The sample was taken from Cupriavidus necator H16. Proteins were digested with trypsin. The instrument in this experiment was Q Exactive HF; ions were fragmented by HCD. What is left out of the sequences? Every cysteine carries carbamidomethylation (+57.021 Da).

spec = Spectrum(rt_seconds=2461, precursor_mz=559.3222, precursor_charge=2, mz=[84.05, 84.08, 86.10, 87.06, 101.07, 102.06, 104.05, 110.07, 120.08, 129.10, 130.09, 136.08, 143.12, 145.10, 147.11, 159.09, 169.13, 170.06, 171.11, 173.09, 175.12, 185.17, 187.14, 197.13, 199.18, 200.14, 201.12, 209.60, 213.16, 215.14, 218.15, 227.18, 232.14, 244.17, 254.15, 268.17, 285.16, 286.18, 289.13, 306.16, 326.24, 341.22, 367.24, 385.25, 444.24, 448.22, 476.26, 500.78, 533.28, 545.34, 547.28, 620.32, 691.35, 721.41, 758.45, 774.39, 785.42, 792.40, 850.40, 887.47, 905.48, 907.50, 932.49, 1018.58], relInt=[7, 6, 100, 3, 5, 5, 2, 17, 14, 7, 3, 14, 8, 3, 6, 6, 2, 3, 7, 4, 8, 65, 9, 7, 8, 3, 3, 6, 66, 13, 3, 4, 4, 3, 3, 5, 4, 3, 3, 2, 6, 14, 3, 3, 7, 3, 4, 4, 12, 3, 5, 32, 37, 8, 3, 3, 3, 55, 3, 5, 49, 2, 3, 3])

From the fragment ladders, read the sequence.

Neutral precursor mass: 1116.630 Da, from m/z 559.3222 at charge 2+.

The y series is read from the C-terminus and starts from water plus a proton (19.018):
y1 175.12: +156.10 = R
y 476.26: +301.14 = unidentified residues
y 533.28: +57.02 = G
y 620.32: +87.04 = S
y 691.35: +71.03 = A
y 792.40: +101.05 = T
y 905.48: +113.08 = L/I
y 1018.58: +113.10 = L/I
Interval from the last y ion to the full peptide (MH+): 99.06 = V

We read the b series from the N-terminus, starting from a proton (1.007):
b2 213.16: +212.15 = a mass that would fit L/I + V
b3 326.24: +113.08 = L/I

Putting the steps together: VLLTASG(301.14 Da)R. This is not a full sequence. Read L as L or I.

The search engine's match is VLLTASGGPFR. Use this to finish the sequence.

301.14 = GPF (calculated 301.143)
Total: 1116.629 Da calculated, 1116.630 Da from the precursor.

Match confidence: 99%
Peak identities:
- imm. L/I, 86.10
- imm. F, 120.08
- int. TA-CO, 145.10
- int. TA, 173.09
- y1+, 175.12
- a2+, 185.17
- int. LT-CO, 187.14
- int. LT-H2O, 197.13
- int. LL-CO, 199.18
- b2+, 213.16
- int. LT, 215.14
- int. LL, 227.18
- int. LTA-H2O, 268.17
- int. LTA, 286.18
- b3+, 326.24
- y9-H2O++, 444.24
- y4+, 476.26
- y10-H2O++, 500.78
- y5+, 533.28
- y6+, 620.32
- y7+, 691.35
- y8-H2O+, 774.39
- y8+, 792.40
- y9-H2O+, 887.47
- y9+, 905.48
- y10+, 1018.58